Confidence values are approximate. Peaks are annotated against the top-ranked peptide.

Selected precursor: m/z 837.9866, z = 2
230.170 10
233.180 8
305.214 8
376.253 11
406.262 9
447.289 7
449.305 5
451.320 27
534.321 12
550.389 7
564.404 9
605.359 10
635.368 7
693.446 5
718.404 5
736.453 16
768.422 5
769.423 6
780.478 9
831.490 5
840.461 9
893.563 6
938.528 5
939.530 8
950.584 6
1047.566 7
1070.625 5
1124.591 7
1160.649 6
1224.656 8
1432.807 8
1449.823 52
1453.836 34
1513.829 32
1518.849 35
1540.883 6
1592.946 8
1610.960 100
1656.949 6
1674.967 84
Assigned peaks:
- 451.32: y1 +K(+304.21)
- 564.40: y2 +L
- 693.45: y3 +E
- 780.48: y4 +S
- 893.56: y5 +L
- 447.29: y5++
- 406.26: b1 +(+304.21)-T
- 534.32: b2 +Q
- 635.37: b3 +T
- 1224.66: b8
- 718.40: b4-CH4SO
- 831.49: b5-CH4SO
- 1047.57: b7-CH4SO
- 1160.65: b8-CH4SO
- 1674.97: p
- 305.21: tag ion
Leading candidate: (+304.21)-TQTM(+15.99)LSELK(+304.21)
Confidence: firm, 99%
Formula: C60[13C]14H129N13[15N]4O23S | Mass error: +4.0 ppm | Matched intensity: 35% | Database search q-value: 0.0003 | Organism: Python bivittatus | Observed mass: 1673.959 Da

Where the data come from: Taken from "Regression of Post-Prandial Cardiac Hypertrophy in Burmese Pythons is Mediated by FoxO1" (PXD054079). The sample was prepared from Python bivittatus. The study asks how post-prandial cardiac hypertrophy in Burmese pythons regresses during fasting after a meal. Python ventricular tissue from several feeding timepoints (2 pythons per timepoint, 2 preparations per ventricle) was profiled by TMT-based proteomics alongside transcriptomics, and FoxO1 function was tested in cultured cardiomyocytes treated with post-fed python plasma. Sample conditions: material: heart ventricle tissue; mixed: pooled feeding timepoints (TMT multiplex). The peptides come from proteins digested with trypsin. Instrument | Q Exactive HF-X. Peaks come from MaxQuant's processed lists, in which most multiply charged fragments are given as 1+.